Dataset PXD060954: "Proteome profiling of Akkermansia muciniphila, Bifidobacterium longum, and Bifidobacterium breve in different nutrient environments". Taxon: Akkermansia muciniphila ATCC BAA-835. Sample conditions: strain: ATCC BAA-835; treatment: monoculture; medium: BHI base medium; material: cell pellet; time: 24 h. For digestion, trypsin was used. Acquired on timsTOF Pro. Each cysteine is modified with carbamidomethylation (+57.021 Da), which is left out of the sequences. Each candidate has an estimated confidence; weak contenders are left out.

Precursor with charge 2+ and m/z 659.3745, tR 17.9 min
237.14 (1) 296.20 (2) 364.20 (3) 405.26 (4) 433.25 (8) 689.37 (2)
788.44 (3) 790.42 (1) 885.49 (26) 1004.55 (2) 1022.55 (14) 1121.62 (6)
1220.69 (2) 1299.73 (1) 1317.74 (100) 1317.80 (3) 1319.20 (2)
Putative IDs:
  PVVHPVCAVALR (confidence 99%)
Formula: C59H100N18O14S | Share of listed intensity explained: 92% | Backbone bonds with an ion: 6 of 11 | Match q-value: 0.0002 | Protein: Uncharacterized protein (Amuc_0362, B2UMZ5) | Protein's organism: Akkermansia muciniphila | Residues the ladder does not order: C7-R12
Peak identities:
- 296.20: b3
- 405.26: a4
- 433.25: b4
- 689.37: y6
- 788.44: y7
- 885.49: y8
- 1022.55: y9
- 1121.62: y10
- 1220.69: y11
- 1317.74: parent